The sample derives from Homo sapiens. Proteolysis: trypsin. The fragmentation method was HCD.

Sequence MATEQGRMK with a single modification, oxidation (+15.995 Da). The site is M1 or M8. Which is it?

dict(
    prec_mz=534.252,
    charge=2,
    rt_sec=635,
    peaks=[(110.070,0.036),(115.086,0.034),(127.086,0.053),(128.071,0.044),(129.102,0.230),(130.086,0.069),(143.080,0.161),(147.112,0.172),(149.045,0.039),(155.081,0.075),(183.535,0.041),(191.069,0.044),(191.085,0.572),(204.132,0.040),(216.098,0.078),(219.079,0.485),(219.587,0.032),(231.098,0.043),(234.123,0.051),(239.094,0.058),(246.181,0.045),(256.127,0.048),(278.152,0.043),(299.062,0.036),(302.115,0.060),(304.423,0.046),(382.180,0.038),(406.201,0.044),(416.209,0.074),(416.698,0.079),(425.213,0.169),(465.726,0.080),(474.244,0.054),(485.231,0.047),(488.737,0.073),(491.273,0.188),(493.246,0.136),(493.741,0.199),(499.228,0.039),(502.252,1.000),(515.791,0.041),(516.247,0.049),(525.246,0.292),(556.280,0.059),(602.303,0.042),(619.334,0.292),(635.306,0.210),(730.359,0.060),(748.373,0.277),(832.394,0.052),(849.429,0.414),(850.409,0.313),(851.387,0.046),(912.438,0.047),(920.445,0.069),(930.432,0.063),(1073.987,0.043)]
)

Agreement with b(2) at 219.079, y(5) at 619.334 and y(7) at 849.429 is found for M1 but not for M8. With the modification at M1, the peptide reads M(+15.99)ATEQGRMK.

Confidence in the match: almost certain, 99%
Ion assignments: y(1)-H2O at 129.102; y(1)-NH3 at 130.086; y(1) at 147.112; b(2)-CH4SO at 155.081; a(2) at 191.085; b(2) at 219.079; internal TE at 231.098; b(3)-CH4SO at 256.127; y(2) at 278.152; b(3)-H2O at 302.115; y(7)-H2O²⁺ at 416.209; y(7)-NH3²⁺ at 416.698; y(7)²⁺ at 425.213; y(4)-NH3 at 474.244; y(4) at 491.273; parent-CH4SO²⁺ at 502.252; parent-H2O²⁺ at 525.246; y(5)-NH3 at 602.303; y(5) at 619.334; y(6)-H2O at 730.359; y(6) at 748.373; y(7)-NH3 at 832.394; y(7) at 849.429; y(8) at 920.445